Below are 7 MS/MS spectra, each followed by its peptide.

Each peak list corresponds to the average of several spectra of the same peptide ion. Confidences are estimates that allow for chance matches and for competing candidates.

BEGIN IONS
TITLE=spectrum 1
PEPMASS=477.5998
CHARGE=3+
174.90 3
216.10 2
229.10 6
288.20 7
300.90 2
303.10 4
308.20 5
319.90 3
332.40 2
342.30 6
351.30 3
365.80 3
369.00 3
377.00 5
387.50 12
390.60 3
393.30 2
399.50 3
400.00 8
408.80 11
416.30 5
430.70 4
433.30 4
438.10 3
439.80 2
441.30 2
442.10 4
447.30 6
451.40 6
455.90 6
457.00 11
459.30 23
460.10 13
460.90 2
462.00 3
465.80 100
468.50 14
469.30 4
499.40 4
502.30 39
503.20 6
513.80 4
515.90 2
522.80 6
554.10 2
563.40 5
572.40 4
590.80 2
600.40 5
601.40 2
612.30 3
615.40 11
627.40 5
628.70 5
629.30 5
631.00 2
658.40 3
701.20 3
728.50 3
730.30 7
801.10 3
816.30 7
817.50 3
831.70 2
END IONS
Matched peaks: y2 at 288.20, b3 at 303.10, y3 at 387.50, b8++ at 408.80, b5 at 499.40, y4 at 502.30, y4 iso1 at 503.20, b6 at 600.40, b6 iso1 at 601.40, y5 at 615.40, b8 at 816.30
Best match: SSKPVTTDLDVLR, 99%
Calculated mass: 1429.7777 Da
Share of listed intensity explained: 24%
From protein: Uncharacterized protein C22F3.15 (SPAC22F3.15, C6Y4B8)
Species: Schizosaccharomyces pombe

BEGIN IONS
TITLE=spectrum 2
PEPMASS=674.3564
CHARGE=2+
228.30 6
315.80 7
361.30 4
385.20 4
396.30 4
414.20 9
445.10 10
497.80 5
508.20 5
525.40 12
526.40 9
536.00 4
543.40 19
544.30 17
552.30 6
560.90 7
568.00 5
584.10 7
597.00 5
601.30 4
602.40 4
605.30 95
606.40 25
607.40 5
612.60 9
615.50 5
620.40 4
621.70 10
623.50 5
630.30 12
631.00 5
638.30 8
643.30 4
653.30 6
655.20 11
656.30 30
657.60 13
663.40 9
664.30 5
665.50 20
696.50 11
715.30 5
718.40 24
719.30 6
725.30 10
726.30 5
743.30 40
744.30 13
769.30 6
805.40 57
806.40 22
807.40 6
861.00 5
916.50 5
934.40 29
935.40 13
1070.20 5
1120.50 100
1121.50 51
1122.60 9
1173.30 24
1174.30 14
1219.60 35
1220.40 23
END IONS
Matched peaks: b2 at 228.30, y3 at 361.30, b3-H2O at 396.30, b3 at 414.20, y4 at 508.20, b4-H2O at 525.40, b4 at 543.40, y9++ at 560.90, y10-H2O++ at 601.30, a5 at 602.40, y5 at 605.30, y5 iso1 at 606.40, b5 at 630.30, parent-H2O++ at 665.50, y6 at 718.40, y6 iso1 at 719.30, b6-H2O at 725.30, b6 at 743.30, b6 iso1 at 744.30, y7 at 805.40, y7 iso1 at 806.40, y8-H2O at 916.50, y8 at 934.40, y8 iso1 at 935.40, y9 at 1120.50, y9 iso1 at 1121.50, y10 at 1219.60, y10 iso1 at 1220.40
Best match: KVWESLPFADR, 99%
Calculated mass: 1346.6983 Da
Share of listed intensity explained: 69%
From protein: Probable delta-1-pyrroline-5-carboxylate dehydrogenase (SPBC24C6.04, O74766)
Species: Schizosaccharomyces pombe

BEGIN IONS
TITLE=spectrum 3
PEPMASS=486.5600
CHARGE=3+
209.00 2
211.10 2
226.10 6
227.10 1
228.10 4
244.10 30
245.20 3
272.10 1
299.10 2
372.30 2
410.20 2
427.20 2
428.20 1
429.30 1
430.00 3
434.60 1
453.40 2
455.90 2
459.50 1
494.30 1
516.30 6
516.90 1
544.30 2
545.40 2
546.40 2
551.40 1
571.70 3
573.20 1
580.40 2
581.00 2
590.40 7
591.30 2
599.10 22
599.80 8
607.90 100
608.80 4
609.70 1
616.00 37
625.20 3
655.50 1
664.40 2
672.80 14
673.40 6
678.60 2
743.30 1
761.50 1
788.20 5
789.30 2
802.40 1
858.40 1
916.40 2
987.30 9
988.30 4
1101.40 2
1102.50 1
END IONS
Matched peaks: b2-NH3 at 211.10, y2-H2O at 226.10, b2 at 228.10, y2 at 244.10, b3 at 299.10, b4-NH3 at 410.20, y8++ at 516.30, b5 at 590.40, b5 iso1 at 591.30, b10-H2O++ or b10-NH3++ at 599.10, b10++ at 607.90, y10++ at 616.00, y11++ at 672.80
Best match: LNAQYHQDEDPK, 99%
Calculated mass: 1456.6583 Da
Share of listed intensity explained: 71%
From protein: Aspartate aminotransferase, cytoplasmic (aat2, O42652)
Species: Schizosaccharomyces pombe

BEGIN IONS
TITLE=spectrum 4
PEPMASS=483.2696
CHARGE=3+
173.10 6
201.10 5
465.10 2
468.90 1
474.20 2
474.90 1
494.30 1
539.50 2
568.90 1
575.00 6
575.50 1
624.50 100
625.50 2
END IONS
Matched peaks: a2 at 173.10, b2 at 201.10, y10++ at 575.00, y11++ at 624.50
Best match: SIVAHEGFLALYK, 90%
Calculated mass: 1446.7871 Da
Share of listed intensity explained: 90%
From protein: Uncharacterized mitochondrial carrier C12B10.09 (SPAC12B10.09, Q10442)
Species: Schizosaccharomyces pombe

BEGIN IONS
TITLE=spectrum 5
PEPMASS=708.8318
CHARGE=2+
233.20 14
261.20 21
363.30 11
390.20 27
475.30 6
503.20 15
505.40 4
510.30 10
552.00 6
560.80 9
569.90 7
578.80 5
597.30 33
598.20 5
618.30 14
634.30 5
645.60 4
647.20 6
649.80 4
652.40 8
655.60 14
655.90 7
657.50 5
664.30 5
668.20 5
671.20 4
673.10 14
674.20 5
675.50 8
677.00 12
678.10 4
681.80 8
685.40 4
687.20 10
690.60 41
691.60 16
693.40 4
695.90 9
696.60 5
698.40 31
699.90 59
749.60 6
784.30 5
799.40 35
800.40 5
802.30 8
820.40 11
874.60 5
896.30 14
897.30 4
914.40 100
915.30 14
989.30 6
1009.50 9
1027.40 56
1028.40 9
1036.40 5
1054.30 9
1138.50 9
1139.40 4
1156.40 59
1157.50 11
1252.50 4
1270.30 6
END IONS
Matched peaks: a2 at 233.20, b2 at 261.20, y3 at 363.30, b3 at 390.20, a4 at 475.30, b4 at 503.20, y4 at 510.30, y10++ at 578.80, y5 at 597.30, y5 iso1 at 598.20, b5 at 618.30, y11++ at 652.40, y6 at 698.40, parent-H2O++ at 699.90, y7 at 799.40, y7 iso1 at 800.40, b7 at 820.40, y8-H2O at 896.30, y8 at 914.40, y8 iso1 at 915.30, y9-H2O at 1009.50, y9 at 1027.40, y9 iso1 at 1028.40, b9-H2O at 1036.40, y10-H2O at 1138.50, y10 at 1156.40, y10 iso1 at 1157.50, b11-H2O at 1252.50
Best match: LFEIDTTSM(ox)SEK, 99%
Calculated mass: 1415.6490 Da
Share of listed intensity explained: 68%
From protein: Probable coatomer subunit epsilon (sec28, O74767)
Species: Schizosaccharomyces pombe

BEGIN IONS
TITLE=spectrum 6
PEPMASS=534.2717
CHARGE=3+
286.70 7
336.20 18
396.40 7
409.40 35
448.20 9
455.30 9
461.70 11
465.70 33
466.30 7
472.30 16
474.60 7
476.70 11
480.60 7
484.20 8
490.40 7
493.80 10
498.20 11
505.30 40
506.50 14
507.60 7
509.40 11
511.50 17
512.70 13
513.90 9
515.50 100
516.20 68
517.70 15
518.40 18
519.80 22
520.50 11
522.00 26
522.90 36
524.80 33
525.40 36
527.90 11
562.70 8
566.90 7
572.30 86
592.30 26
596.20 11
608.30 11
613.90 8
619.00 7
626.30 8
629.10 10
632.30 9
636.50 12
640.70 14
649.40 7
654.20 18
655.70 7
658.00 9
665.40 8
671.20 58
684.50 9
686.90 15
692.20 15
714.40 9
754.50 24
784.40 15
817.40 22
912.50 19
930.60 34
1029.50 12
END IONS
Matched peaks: y4++ at 286.70, y5++ or b6-H2O++ at 336.20, b7++ at 409.40, b8++ at 465.70, y8++ at 505.30, b9++ at 515.50, y9++ at 562.70, y4 at 572.30, b5 at 592.30, y5 at 671.20, y11++ at 686.90, y6 at 784.40, b7 at 817.40, y7 at 912.50, b8 at 930.60, b9 at 1029.50
Best match: LDFTDPQIVYYAR, 99%
Calculated mass: 1599.7933 Da
Share of listed intensity explained: 44%
From protein: Uncharacterized protein C589.06c (SPAC589.06c, Q9HDZ8)
Species: Schizosaccharomyces pombe

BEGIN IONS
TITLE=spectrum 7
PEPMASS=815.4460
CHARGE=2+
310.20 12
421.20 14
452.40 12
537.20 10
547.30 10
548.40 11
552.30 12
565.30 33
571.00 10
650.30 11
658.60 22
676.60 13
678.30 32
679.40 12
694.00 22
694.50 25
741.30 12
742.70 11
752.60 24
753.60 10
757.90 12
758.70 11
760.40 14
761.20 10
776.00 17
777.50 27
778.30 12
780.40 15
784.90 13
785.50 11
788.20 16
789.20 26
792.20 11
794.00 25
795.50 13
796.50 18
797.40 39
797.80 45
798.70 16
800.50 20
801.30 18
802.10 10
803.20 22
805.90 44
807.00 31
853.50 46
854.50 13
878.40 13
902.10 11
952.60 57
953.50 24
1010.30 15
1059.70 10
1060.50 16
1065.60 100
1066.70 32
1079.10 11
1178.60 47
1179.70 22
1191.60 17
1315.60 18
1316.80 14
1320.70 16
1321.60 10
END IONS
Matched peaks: y2 at 310.20, y3-H2O at 421.20, b4 at 452.40, a5 at 537.20, b5-H2O at 547.30, b5-NH3 at 548.40, y4 at 552.30, b5 at 565.30, a6 at 650.30, y11++ at 658.60, b6 at 678.30, b6 iso1 at 679.40, y12++ at 694.00, y6 at 752.60, y6 iso1 at 753.60, b7-NH3 at 760.40, b7 at 777.50, y7 at 853.50, y7 iso1 at 854.50, b8 at 878.40, y8 at 952.60, y8 iso1 at 953.50, y9 at 1065.60, y9 iso1 at 1066.70, y10 at 1178.60, y10 iso1 at 1179.70, b11 at 1191.60, y11 at 1315.60, b12 at 1320.70, b12 iso1 at 1321.60
Best match: NEAHLLVTSLLEYK, 99%
Calculated mass: 1628.8774 Da
Share of listed intensity explained: 54%
From protein: Protein atp11, mitochondrial (atp11, P87127)
Species: Schizosaccharomyces pombe

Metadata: This one is from Schizosaccharomyces pombe. Fragmentation type: CID. The fragment scans are low resolution (about ±0.5 m/z).